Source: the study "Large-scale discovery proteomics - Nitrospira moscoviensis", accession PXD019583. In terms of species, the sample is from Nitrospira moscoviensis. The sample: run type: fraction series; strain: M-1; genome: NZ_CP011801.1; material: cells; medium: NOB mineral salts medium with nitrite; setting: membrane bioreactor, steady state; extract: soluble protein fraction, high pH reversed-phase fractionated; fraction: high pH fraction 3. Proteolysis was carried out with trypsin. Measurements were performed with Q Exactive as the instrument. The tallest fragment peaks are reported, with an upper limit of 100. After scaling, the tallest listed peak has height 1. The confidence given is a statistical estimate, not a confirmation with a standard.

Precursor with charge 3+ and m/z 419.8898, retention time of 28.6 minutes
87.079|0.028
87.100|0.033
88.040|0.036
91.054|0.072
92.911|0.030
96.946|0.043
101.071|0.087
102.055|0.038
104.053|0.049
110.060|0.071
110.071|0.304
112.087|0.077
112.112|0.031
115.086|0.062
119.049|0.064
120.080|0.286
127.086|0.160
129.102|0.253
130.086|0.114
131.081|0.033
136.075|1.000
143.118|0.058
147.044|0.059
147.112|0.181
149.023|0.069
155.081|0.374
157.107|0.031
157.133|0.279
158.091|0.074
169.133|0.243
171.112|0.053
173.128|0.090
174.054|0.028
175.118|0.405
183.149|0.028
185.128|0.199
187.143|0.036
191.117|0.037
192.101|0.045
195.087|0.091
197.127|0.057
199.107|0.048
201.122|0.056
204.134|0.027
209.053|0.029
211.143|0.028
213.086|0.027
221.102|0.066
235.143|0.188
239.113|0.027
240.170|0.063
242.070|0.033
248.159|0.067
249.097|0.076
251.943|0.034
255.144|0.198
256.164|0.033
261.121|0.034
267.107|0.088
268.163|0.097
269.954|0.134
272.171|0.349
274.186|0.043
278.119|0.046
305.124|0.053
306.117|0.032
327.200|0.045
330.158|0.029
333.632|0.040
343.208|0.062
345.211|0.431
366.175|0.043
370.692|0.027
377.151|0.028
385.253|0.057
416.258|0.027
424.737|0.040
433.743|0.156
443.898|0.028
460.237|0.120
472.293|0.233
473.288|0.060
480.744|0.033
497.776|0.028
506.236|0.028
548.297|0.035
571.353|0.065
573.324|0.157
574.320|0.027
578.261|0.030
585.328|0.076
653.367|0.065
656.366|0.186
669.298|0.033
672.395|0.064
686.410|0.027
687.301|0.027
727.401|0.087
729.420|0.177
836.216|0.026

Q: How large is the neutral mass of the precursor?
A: Mass (neutral) 1256.648 Da, computed as (m/z − 1.00728) × 3.

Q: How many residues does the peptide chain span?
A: Peptide length = 11 residues.

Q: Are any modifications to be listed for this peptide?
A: The answer is no.

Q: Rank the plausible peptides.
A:
* YVEHGTVSIPR (almost certain)

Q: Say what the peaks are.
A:
102.055: Imm-E
110.071: Imm-H
112.087: Imm-R-NH3
136.075: Imm-Y
157.107: y1-H2O
158.091: y1-NH3
175.118: y1
235.143: a2
255.144: y2-NH3
272.171: y2
366.175: internal VEH
385.253: y3
424.737: y8-H2O^2
433.743: y8^2
472.293: y4
571.353: y5
669.298: b6-H2O
672.395: y6
687.301: b6
729.420: y7